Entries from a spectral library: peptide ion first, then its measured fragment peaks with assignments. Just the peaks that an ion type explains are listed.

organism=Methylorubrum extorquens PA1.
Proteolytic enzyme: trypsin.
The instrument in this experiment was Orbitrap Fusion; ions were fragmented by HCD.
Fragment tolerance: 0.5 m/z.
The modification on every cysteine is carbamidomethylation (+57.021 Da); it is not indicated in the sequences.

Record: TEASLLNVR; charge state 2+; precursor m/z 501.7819
158.1 <0.034> [y1-NH3]
175.1 <0.144> [y1]
203.2 <0.595> [a2]
213.1 <0.044> [b2-H2O]
231.1 <0.611> [b2]
284.1 <0.055> [b3-H2O]
302.2 <0.086> [b3]
388.3 <0.118> [y3]
493.0 <0.405> [p-H2O(2+)]
587.4 <0.042> [a6]
614.5 <0.164> [y5]
701.5 <0.321> [y6]
702.4 <0.087> [y6 13C]
755.4 <0.036> [y7-NH3]
772.6 <1.000> [y7]
773.5 <0.281> [y7 13C]
Estimated confidence: 99%

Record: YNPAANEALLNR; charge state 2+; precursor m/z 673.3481
175.1 <0.146> [y1]
261.1 <0.319> [b2-NH3]
278.1 <0.183> [b2]
289.1 <0.087> [y2]
384.4 <0.084> [y3-H2O]
402.4 <0.110> [y3]
500.3 <0.105> [b5-NH3]
515.2 <0.153> [y4]
534.8 <1.000> [y10(2+)]
586.4 <0.202> [y5]
715.4 <0.105> [y6]
760.3 <0.089> [b7]
829.6 <0.374> [y7]
831.3 <0.082> [b8]
900.5 <0.305> [y8]
971.7 <0.105> [y9]
1068.6 <0.360> [y10]
1069.7 <0.095> [y10 13C]
Estimated confidence: 99%

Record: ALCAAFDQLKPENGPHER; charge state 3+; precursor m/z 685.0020
157.1 <0.511> [a2 or y1-H2O]
185.2 <0.159> [b2]
304.3 <0.115> [y2]
345.1 <0.314> [b3]
416.1 <0.099> [b4]
532.4 <0.108> [y9(2+)]
652.8 <0.121> [y11(2+)]
709.5 <0.152> [y6]
784.2 <0.450> [y13(2+)]
819.7 <0.437> [y14(2+)]
820.4 <0.109> [y7-H2O]
855.2 <0.719> [y15(2+)]
935.3 <1.000> [y8]
1063.7 <0.121> [y9]
Estimated confidence: 99%